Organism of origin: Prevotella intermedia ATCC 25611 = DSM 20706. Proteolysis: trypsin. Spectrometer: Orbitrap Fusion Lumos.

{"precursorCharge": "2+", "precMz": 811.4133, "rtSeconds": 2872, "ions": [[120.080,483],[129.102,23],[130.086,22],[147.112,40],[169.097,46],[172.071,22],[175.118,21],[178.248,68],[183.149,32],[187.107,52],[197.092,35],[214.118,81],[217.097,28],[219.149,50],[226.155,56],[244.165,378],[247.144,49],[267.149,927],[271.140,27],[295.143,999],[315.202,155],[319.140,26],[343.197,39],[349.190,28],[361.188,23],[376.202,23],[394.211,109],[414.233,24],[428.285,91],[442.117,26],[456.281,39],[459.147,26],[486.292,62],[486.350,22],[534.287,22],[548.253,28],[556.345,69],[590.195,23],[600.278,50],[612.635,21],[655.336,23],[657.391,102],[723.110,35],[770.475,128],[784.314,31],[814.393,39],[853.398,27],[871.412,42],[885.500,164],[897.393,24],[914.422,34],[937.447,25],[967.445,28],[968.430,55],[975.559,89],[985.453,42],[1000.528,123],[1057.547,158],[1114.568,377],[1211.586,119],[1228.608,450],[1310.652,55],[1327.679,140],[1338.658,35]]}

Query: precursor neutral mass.
It comes to 1620.812 Da, via (m/z − 1.00728) × 2.

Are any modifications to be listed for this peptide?
Yes, record deamidation on N7.

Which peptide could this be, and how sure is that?
FFVNGGN(deam)DLTQLAPK
P(correct): 99%
Close rivals: none in contention

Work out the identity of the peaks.
y1: 147.112
y2: 244.165
y3: 315.202
y4: 428.285
y5: 556.345
y6: 657.391
y7: 770.475
y8: 885.500
y9: 1000.528
y10: 1057.547
y11: 1114.568
y12: 1228.608
y13: 1327.679
b2: 295.143
b3: 394.211
y1-H2O: 129.102
y1-NH3: 130.086
y2-H2O: 226.155
y12-NH3: 1211.586
y13-NH3: 1310.652
y13-H2O++: 655.336
b3-H2O: 376.202
b5-NH3: 548.253
a2: 267.149
int AP: 169.097
int NG: 172.071
int VN: 214.118
int FV-CO: 219.149
int FV: 247.144
int VNG: 271.140
int LTQ: 343.197
int FVN: 361.188
int TQLA: 414.233
int LTQL: 456.281
imm(F): 120.080

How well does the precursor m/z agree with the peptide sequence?
Calc. m/z 811.4147, error -1.7 ppm.

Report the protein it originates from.
Putative carbohydrate metabolism domain-containing protein (PIOMA14_II_0312, A0A0T7AP35), residues 59 to 73 (not unique: other genes encoding it, 13).